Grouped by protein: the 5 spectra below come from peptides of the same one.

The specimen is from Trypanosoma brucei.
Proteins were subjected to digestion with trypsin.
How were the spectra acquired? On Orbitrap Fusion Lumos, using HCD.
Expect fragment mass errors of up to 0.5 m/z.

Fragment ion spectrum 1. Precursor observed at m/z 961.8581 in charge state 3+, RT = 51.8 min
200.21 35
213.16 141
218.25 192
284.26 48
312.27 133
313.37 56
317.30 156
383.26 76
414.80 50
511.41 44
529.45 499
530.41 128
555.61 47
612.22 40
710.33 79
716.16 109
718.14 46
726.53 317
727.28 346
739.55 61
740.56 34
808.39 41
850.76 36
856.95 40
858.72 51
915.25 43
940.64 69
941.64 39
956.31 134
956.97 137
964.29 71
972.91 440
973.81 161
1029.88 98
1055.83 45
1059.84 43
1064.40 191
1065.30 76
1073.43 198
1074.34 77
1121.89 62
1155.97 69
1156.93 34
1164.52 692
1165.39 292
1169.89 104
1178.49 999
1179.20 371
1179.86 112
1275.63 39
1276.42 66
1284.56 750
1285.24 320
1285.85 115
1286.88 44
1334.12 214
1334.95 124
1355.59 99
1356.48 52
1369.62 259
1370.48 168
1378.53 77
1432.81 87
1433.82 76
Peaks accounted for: y2 +AK = 218.25 | y3 +V = 317.30 | y5 +PD = 529.45 | y9 = 940.64 | y13 = 1432.81 | b7++ = 414.80 | b10++ +PLA = 555.61 | b11++ +L = 612.22 | b13++ +ND = 726.53 | b15++ +YT = 858.72 | b17++ +LD = 972.91 | b18++ +N = 1029.88 | b19++ +S = 1073.43 | b19+++ = 716.16 | b20++ +P = 1121.89 | b21++ +I = 1178.49 | b23++ +PD = 1284.56 | b24++ +V = 1334.12 | b25++ +A = 1369.62 | y2-H2O = 200.21 | y5-H2O = 511.41 | y20++ or b19-H2O++ = 1064.40 | precursor-H2O+++ = 956.31 | y5 13C = 530.41 | y9 13C = 941.64 | y13 13C = 1433.82
Possible identities:
1. RRPPHLAPLALNDYTLDNSPIPDVAK - very strong, 99%

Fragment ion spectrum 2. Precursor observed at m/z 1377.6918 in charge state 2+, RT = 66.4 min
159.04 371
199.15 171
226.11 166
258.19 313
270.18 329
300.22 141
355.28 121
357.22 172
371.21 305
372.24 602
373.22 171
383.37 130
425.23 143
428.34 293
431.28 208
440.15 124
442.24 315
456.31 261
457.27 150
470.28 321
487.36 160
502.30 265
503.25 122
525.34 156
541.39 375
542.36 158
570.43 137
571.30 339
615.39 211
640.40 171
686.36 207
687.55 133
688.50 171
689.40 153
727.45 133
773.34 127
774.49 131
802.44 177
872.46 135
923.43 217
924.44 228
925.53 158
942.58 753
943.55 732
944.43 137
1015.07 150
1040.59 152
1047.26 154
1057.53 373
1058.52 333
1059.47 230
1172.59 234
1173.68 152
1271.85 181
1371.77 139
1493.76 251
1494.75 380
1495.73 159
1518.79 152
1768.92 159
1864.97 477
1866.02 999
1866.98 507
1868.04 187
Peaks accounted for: y3 +PQK = 372.24 | y4 +D = 487.36 | y5 +K = 615.39 | y8 +PTE = 942.58 | y9 +D = 1057.53 | y10 +D = 1172.59 | y11 +V = 1271.85 | y16 = 1864.97 | b2 +VV = 199.15 | b3 +A = 270.18 | b4 +W = 456.31 | b6 +LA = 640.40 | b7 +S = 727.45 | y2-NH3 = 258.19 | y3-NH3 = 355.28 | y4-NH3 = 470.28 | y9-NH3 = 1040.59 | b8-H2O = 872.46 | a4 = 428.34 | a5 = 541.39 | imm. W = 159.04 | y3 13C = 373.22 | y10 13C = 1173.68
Possible identities:
1. VVAWLASYPSYFVVDDPTEKDPQK - very strong, 99%

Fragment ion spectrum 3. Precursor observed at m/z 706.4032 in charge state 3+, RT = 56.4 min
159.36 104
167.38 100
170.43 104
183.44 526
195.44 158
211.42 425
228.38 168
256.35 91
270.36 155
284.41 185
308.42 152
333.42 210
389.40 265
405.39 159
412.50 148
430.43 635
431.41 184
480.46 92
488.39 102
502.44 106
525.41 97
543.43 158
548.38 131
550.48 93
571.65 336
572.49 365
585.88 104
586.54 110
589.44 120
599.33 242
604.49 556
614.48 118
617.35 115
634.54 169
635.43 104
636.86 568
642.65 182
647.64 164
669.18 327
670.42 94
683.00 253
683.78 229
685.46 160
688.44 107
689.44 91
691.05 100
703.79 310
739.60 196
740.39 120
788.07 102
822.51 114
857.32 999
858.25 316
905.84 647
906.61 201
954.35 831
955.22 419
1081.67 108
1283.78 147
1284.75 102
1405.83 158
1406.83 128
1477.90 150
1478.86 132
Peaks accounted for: y2 +WK = 333.42 | y2++ = 167.38 | y3 +P = 430.43 | y4 +L = 543.43 | y5 +A = 614.48 | y6 +A = 685.46 | y7 +H = 822.51 | y10 +AST = 1081.67 | y14 = 1405.83 | y14++ = 703.79 | y17++ +PPL = 857.32 | y18++ +P = 905.84 | y18+++ = 604.49 | y19++ +P = 954.35 | y20+++ +P = 669.18 | b2 +LP = 211.42 | b3 +P = 308.42 | b4 +P = 405.39 | b5 +P = 502.44 | b6 +P = 599.33 | b17++ = 788.07 | y4-H2O = 525.41 | a2 = 183.44 | imm. W = 159.36 | y3 13C = 431.41 | y14 13C = 1406.83
Possible identities:
1. LPPPPPLPGAVASTHAALPWK - very strong, 99%

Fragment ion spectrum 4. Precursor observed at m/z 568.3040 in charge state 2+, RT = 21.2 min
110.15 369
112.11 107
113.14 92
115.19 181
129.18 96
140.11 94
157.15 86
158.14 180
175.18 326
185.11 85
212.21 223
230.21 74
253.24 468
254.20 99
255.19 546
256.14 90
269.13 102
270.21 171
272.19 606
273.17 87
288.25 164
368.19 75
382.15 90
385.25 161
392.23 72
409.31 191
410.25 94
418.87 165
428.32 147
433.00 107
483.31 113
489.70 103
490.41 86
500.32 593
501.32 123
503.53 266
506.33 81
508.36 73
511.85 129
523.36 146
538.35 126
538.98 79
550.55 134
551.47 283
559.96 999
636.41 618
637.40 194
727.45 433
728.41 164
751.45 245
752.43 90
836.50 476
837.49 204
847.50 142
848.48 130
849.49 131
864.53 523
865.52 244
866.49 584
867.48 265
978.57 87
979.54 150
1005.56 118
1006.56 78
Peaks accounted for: y1 +R = 175.18 | y2 +P = 272.19 | y3 +H = 409.31 | y4 +N = 523.36 | y5 +L = 636.41 | y6 +D = 751.45 | y7 +D = 866.49 | y8++ +R = 511.85 | b2 +LR = 270.21 | b3 +D = 385.25 | b4 +D = 500.32 | b6 +LN = 727.45 | b7 +H = 864.53 | y1-H2O = 157.15 | y1-NH3 = 158.14 | y2-NH3 = 255.19 | y3-NH3 = 392.23 | y4-NH3 = 506.33 | y7-NH3 = 849.49 | y8-NH3 = 1005.56 | b2-NH3 = 253.24 | b3-NH3 = 368.19 | b4-NH3 = 483.31 | b7-NH3 = 847.50 | imm. H = 110.15 | b4 13C = 501.32 | y5 13C = 637.40 | b6 13C = 728.41 | y6 13C = 752.43 | b7 13C = 865.52 | y7 13C = 867.48 | y8-NH3 13C = 1006.56
Possible identities:
1. LRDDLNHPR - very strong, 99%

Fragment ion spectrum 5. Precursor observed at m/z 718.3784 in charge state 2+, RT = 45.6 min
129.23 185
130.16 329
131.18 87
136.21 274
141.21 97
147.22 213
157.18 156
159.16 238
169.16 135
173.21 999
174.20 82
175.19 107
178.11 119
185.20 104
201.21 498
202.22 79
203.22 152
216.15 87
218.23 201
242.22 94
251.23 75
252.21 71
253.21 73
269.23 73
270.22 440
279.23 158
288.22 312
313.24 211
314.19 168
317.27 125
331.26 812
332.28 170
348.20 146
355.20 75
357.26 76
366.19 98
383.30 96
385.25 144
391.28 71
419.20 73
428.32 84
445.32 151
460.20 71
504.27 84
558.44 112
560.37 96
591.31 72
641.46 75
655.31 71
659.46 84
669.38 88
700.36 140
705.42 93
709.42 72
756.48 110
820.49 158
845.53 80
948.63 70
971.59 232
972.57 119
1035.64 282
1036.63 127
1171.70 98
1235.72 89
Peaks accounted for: y1 +K = 147.22 | y2 +A = 218.23 | y3 +V = 317.27 | y4 +Q = 445.32 | y5 +L = 558.44 | y6 +M[Oxidation] = 705.42 | y7 +D = 820.49 | y8 +Q = 948.63 | y9 +S = 1035.64 | y11 +SL = 1235.72 | b2 +SL = 201.21 | b3 +S = 288.22 | y1-H2O = 129.23 | y1-NH3 = 130.16 | y4-NH3 = 428.32 | b3-H2O = 270.22 | b4-H2O = 383.30 | a2 = 173.21 | a5 = 460.20 | precursor-H2O++ = 709.42 | y9 13C = 1036.63
Possible identities:
1. SLSLSQDM[Oxidation]LQVAK - very strong, 99%

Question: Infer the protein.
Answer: Uncharacterized protein (Tb06.28P18.1040, Q585M2).

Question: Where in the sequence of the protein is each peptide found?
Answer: LPPPPPLPGAVASTHAALPWK (47-67), LRDDLNHPR (133-141), RRPPHLAPLALNDYTLDNSPIPDVAK (259-284), SLSLSQDMLQVAK (333-345), VVAWLASYPSYFVVDDPTEKDPQK (442-465).

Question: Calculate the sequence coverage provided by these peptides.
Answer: The covered part amounts to 93 of 602 residues (15%).